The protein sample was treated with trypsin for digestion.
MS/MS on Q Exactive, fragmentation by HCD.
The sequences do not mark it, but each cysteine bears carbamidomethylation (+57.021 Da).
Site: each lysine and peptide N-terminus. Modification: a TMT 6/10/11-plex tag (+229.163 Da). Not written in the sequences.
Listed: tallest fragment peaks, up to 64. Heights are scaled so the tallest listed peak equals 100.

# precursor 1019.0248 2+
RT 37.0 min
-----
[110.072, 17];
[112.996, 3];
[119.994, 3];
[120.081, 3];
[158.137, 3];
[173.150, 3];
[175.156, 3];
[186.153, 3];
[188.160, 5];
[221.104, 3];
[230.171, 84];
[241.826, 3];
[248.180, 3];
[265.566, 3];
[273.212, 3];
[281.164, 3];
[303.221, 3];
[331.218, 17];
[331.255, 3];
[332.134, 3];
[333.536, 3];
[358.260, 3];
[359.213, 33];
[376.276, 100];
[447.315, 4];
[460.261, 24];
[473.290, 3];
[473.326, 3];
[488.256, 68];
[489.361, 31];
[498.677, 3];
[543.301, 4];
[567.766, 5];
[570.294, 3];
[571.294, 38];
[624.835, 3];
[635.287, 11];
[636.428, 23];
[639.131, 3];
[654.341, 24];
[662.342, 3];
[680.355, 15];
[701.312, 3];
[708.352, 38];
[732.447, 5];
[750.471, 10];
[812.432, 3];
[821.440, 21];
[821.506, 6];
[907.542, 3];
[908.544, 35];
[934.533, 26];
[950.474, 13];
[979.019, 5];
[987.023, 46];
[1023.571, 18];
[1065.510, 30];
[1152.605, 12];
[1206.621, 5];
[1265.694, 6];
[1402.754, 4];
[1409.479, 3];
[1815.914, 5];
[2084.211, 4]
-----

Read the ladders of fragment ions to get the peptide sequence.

Taking the precursor at m/z 1019.0248 with its charge of 2+, we get a neutral mass of 2036.035 Da.

y-ion ladder, read starting at the C-terminus, from H2O plus a proton (19.018):
y1 376.276: +357.258 = K(+229.16)
y2 489.361: +113.085 = L/I
y3 636.428: +147.067 = F
y4 750.471: +114.043 = N
y5 821.506: +71.035 = A
y6 908.544: +87.038 = S
y7 1023.571: +115.027 = D
y8 1152.605: +129.034 = E
y9 1265.694: +113.089 = L/I
y10 1402.754: +137.060 = H
From the last y ion up to MH+: 634.29 = residues left unassigned

With a proton (1.007) as the starting point, the b ladder from the N-terminus reads:
b1 359.213: +358.206 = E with the terminal +229.16
b2 488.256: +129.043 = E
b3 635.287: +147.031 = M(+15.99)

It matches EEM[Oxidation]HLEDSANFIK, which is 2036.029 Da by calculation. Telling L from I takes more than these masses.

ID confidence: 99%
Ions assigned:
376.28 → y1
230.17 → intact tag
488.26 → b2
987.02 → precursor-CH4SO²⁺
708.35 → b4-CH4SO
571.29 → b3-CH4SO
908.54 → y6
359.21 → b1
489.36 → y2
1065.51 → b7-CH4SO
460.26 → a2
636.43 → y3
821.44 → b5-CH4SO
1023.57 → y7
331.22 → a1
110.07 → H immonium
950.47 → b6-CH4SO
1152.61 → y8
635.29 → b3
750.47 → y4
1265.69 → y9
821.51 → y5
1402.75 → y10
120.08 → F immonium
701.31 → b10²⁺
624.84 → y9-NH3²⁺